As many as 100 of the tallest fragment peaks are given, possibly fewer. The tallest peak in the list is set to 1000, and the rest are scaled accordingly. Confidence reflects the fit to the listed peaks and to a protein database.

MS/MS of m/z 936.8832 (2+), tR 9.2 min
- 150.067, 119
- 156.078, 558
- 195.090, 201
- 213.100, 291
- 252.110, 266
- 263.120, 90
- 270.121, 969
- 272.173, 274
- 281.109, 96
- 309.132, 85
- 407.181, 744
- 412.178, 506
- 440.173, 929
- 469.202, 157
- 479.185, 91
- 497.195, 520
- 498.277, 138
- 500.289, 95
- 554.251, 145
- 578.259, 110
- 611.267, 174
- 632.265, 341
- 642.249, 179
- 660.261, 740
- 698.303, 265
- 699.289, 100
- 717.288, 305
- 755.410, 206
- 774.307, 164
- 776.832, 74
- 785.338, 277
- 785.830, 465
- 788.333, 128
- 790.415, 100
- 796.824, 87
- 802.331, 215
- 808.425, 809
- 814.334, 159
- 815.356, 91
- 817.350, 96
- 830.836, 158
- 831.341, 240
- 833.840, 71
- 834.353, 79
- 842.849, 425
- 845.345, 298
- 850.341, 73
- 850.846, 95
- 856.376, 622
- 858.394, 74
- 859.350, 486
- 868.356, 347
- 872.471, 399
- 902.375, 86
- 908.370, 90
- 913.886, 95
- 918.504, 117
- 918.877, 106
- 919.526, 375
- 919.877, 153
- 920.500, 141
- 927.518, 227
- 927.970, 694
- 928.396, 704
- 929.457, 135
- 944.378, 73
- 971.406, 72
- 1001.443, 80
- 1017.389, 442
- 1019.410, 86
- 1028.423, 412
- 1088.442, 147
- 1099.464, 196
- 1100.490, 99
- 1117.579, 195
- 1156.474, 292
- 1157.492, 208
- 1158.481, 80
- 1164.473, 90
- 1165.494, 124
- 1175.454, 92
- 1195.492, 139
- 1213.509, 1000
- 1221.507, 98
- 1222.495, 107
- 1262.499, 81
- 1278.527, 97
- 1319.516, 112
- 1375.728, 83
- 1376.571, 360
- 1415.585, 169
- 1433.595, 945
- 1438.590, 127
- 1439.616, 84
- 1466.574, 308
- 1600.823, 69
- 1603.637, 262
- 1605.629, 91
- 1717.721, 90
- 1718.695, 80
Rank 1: GMGGHGYGGAGDASSGFHGGH
How sure: 0.99
Other possibilities: -
Molecular formula: C77H105N27O27S
Calculated mass: 1871.7394 Da
Precursor mass error: +6.6 ppm
Cleavages seen: 20 of 20
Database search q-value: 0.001
Source protein: Heterogeneous nuclear ribonucleoprotein H3 (HNRNPH3, P31942)
Precursor neutral mass: 1871.752 Da
Specificity: one end was not made by the enzyme
Ion assignments: 1213.509 -> y14, 270.121 -> y3, 1433.595 -> y16, 440.173 -> b5, 407.181 -> y4, 660.261 -> b7, 856.376 -> y9, 156.078 -> y1, 497.195 -> b6, 412.178 -> a5, 859.350 -> b20++, 785.830 -> y17++, 1017.389 -> b12, 842.849 -> y19++, 1028.423 -> y11, 1376.571 -> y15, 632.265 -> a7, 1466.574 -> b17, 717.288 -> b8, 845.345 -> b10, 1156.474 -> y13, 213.100 -> y2, 785.338 -> y8, 252.110 -> y3-H2O, 698.303 -> y7, 1603.637 -> b18, 831.341 -> b19++ isotope, 802.331 -> b18++, 195.090 -> y2-H2O, 1099.464 -> y12, 642.249 -> b7-H2O, 611.267 -> y6, 1415.585 -> y16-H2O, 774.307 -> b9, 814.334 -> y18++, 830.836 -> b19++, 469.202 -> a6, 1088.442 -> b13, 554.251 -> y5, 1195.492 -> y14-H2O, 1438.590 -> a17, 1319.516 -> b16, 817.350 -> a10, 850.846 -> b20-H2O++ isotope, 1175.454 -> b14, 479.185 -> b6-H2O, 908.370 -> y20++, 902.375 -> b11, 309.132 -> internal GGHG, 1262.499 -> b15, 776.832 -> y17-H2O++, 850.341 -> b20-H2O++, 971.406 -> y10, 833.840 -> y19-H2O++

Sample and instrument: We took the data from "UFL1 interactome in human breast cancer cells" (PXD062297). The specimen is from Homo sapiens. The sample: strain: MDA-MB-231; material: cells; genotype: stable expression of Flag-UFL1; treatment: MG132; anti-Flag pull-down of Flag-UFL1; time: 6 h MG132; extract: anti-Flag immunoprecipitate, in-gel tryptic digest. Digestion: trypsin. Acquisition details: instrument Q Exactive, fragmentation HCD.